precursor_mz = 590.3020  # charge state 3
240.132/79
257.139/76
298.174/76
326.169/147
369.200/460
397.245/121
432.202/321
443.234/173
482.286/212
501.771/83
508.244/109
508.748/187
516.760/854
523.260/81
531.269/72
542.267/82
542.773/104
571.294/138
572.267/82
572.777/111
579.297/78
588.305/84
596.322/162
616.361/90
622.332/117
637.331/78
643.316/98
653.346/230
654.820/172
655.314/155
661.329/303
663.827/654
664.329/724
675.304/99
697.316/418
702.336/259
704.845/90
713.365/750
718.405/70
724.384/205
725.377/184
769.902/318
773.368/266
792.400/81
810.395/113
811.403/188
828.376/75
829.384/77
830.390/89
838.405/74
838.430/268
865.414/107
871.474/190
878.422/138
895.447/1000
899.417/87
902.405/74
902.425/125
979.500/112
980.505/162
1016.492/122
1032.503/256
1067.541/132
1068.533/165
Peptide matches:
1. ETLVFFHGNAGNIGHR - 0.99
PTMs: none | Intensity explained: 57% | Backbone bonds with an ion: 11 of 15 | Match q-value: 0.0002 | Observed mass: 1767.884 Da | Order taken from the database: E1-T2, G14-R16
Annotated peaks: {"369.200": "y3", "482.286": "y4", "596.322": "y5", "653.346": "y6", "724.384": "y7", "838.430": "y8", "895.447": "y9", "1032.503": "y10", "516.760": "y10++", "663.827": "y12++", "713.365": "y13++", "769.902": "y14++", "523.260": "b9++", "579.297": "y5-NH3", "878.422": "y9-NH3", "508.244": "y10-NH3++", "655.314": "y12-NH3++", "704.845": "y13-NH3++", "326.169": "b3-H2O", "432.202": "FFH internal", "531.269": "VFFH internal", "664.329": "y12++ M+1"}

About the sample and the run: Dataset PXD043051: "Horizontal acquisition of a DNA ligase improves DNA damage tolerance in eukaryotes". The material is from Adineta vaga. Recorded for this sample: material: whole animal soluble protein extract. Enzyme: trypsin. Spectra from timsTOF Pro.